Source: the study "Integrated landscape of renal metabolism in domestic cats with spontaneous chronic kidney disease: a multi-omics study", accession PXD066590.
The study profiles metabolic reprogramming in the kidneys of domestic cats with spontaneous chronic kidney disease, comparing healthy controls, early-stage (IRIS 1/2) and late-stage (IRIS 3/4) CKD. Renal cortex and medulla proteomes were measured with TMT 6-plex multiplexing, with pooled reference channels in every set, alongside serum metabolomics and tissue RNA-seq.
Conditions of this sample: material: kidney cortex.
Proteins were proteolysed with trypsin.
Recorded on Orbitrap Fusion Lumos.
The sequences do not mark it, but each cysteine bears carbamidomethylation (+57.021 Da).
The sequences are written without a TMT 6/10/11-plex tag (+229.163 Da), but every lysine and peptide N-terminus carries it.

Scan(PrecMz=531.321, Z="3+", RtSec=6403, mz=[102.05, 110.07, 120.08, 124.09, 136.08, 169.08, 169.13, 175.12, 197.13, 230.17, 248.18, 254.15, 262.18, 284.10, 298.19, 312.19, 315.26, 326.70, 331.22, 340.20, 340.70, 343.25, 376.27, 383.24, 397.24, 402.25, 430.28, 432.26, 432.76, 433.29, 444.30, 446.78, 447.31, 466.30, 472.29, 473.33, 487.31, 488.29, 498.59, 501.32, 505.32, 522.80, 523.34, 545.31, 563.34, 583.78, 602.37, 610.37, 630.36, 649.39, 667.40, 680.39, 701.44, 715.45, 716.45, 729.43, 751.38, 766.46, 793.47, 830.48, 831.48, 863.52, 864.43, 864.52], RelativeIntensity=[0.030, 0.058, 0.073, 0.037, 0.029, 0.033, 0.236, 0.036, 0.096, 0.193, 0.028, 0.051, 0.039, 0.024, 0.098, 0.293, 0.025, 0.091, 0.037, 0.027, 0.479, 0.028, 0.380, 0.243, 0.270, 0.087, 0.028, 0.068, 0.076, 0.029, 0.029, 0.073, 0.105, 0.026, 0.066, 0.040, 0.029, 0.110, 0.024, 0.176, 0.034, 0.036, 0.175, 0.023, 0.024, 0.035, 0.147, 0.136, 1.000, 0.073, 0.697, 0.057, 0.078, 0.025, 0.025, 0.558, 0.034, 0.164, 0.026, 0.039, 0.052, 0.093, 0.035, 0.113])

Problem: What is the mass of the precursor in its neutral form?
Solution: Mass (neutral) 1590.941 Da, computed as (m/z − 1.00728) × 3.

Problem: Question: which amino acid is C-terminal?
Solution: Lysine, i.e. K.

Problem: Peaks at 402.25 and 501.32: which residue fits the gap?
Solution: The step is 99.07; valine (V) has residue mass 99.07 and matches it.

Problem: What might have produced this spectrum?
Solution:
#1 TAVEVPVGSFK (0.99)

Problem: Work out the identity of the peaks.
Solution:
Imm-E 102.05
Imm-F 120.08
int VP-CO 169.13
int VP 197.13
cleaved tag 230.17
int PVG 254.15
y2 2+ 262.18
b1 331.22
y1 376.27
b2 402.25
y6 2+ 432.26
a3 473.33
b3 501.32
y2 523.34
a4 602.37
y3 610.37
b4 630.36
y4-H2O 649.39
y4 667.40
a5 701.44
b5 729.43
y5 766.46
y6 863.52

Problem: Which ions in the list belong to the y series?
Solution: y1, y2, y3, y4, y5 and y6.

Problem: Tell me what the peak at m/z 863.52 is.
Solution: The annotation at m/z 863.52 is y6, which stands for the last 6 residues (PVGSFK), charge 1+.

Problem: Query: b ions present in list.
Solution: b1, b2, b3, b4 and b5.

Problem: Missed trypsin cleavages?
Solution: None were missed.